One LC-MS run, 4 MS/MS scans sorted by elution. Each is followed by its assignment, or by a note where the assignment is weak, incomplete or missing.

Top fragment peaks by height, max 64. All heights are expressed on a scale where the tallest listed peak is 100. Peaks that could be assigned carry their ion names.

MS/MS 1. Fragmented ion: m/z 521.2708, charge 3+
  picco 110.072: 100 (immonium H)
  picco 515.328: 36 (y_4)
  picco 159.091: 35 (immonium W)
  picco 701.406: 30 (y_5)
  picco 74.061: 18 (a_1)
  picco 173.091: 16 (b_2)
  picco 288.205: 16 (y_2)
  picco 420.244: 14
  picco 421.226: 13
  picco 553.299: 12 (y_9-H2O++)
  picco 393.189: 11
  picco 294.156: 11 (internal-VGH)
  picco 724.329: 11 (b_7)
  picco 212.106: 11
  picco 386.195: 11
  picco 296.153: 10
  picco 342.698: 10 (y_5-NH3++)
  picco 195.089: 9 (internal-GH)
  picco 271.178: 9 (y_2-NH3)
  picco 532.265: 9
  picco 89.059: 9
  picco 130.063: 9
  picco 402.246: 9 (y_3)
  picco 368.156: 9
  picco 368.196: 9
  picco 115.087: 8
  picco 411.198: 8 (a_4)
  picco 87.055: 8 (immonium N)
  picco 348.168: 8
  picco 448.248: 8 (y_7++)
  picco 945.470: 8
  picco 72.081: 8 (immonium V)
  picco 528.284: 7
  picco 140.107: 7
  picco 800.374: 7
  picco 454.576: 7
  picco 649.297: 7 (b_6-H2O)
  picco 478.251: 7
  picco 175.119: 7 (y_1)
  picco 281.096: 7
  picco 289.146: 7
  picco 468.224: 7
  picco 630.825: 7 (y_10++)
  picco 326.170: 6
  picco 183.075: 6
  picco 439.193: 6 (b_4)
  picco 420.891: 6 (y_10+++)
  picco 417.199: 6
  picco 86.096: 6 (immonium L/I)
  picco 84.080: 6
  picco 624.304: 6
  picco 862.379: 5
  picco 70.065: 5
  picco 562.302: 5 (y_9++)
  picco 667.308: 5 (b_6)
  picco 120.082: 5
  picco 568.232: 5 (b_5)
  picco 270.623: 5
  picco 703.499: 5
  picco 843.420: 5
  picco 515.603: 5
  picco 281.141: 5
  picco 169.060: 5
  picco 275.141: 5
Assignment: TAT(+27.99)HEVGHWLNLR (toss-up); (+27.99)-TATHEVGHWLNLR (long shot); T(+27.99)ATHEVGHWLNLR (long shot)
These differ only in where the modification sits.

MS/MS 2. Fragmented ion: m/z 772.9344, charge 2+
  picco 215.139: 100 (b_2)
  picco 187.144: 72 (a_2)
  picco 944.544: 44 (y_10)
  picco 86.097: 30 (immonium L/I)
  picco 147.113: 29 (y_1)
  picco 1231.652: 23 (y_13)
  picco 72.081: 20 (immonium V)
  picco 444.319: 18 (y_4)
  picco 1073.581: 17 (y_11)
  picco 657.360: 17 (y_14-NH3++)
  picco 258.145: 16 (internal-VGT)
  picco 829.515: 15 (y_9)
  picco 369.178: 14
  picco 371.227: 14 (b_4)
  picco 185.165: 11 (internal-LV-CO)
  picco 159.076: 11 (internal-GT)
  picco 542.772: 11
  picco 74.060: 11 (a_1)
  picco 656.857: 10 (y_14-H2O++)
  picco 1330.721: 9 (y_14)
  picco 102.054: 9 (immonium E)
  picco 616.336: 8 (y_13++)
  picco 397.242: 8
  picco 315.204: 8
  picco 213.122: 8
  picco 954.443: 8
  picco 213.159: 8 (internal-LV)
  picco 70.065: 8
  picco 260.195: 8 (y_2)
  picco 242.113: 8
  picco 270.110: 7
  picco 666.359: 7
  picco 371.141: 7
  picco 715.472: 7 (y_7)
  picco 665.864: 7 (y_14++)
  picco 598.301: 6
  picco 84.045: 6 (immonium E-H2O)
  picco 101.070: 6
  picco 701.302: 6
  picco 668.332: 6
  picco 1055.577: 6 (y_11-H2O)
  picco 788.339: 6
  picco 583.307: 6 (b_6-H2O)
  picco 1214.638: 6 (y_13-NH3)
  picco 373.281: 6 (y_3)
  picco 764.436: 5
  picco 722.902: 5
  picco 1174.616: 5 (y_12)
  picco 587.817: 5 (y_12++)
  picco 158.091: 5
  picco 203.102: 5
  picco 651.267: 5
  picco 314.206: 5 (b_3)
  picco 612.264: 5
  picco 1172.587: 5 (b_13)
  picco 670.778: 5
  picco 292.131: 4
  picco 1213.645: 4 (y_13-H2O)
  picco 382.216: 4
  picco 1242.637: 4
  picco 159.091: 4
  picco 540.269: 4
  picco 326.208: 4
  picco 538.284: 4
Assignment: TLVGTEN(+0.98)GGGITALLK (near certain)
Modifications: deamidation on N7 | Error: +5.5 ppm | Share of listed intensity explained: 75% | Order not shown by the fragments: T1-L2, G10-T12

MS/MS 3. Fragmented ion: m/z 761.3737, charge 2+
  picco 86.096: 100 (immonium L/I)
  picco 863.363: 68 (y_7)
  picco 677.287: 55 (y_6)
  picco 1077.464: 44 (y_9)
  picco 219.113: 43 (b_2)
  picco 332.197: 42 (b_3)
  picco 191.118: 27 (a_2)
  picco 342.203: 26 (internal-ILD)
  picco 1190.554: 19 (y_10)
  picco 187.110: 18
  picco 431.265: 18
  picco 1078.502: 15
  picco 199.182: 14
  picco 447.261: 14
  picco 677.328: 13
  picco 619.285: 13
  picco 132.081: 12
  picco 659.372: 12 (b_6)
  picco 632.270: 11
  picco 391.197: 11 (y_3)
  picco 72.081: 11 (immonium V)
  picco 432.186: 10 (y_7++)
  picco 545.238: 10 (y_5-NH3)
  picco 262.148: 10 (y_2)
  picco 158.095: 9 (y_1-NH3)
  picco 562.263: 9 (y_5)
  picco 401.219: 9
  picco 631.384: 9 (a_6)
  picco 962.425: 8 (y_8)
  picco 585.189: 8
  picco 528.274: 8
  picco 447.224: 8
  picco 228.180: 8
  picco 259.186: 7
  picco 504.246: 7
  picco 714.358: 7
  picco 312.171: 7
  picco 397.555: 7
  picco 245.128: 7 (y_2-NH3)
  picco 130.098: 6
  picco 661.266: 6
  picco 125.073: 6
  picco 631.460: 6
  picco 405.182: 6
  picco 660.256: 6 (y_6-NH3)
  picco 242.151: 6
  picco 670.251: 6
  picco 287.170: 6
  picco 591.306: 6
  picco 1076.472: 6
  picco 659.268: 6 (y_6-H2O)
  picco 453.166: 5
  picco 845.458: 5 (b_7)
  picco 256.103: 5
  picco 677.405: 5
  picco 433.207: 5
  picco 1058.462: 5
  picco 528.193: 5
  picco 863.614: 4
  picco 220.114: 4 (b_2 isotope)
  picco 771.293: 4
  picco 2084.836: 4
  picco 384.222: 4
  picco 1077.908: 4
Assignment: FAILDVWN(+0.98)GNESR (very likely)
Modifications: deamidation on N8 | Error: +4.5 ppm | Share of listed intensity explained: 63% | Order not shown by the fragments: F1-A2, G9-N10, S12-R13

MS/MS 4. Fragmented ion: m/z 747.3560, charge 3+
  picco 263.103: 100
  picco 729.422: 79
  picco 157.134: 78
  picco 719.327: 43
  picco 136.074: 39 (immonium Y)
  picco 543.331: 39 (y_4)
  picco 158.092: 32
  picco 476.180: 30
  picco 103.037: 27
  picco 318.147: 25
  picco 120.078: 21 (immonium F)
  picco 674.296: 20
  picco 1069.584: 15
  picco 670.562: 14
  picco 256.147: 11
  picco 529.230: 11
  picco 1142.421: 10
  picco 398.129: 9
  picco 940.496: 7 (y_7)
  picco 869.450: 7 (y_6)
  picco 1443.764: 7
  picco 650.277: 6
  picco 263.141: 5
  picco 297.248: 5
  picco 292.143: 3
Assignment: EAYGNNFLDFGAAYYPWLK as its M+1 isotope (toss-up)

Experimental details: The sample originates from Saprospira sp. CCB-QB6. The study examines how the marine filamentous predatory bacterium Saprospira sp. CCB-QB6, which preys on Vibrio parahaemolyticus, adapts its secreted proteins to nutrient availability. Secretomes from axenic cultures grown under low-nutrient conditions (where predation occurs) and high-nutrient conditions (where it does not) were compared by shotgun proteomics, with three replicates each. Sample conditions: strain: CCB-QB6; material: culture supernatant (secreted proteins); medium: high-nutrient; time: 9 h. Digest: trypsin. Instrument: 6550 iFunnel Q-TOF LC/MS, CID.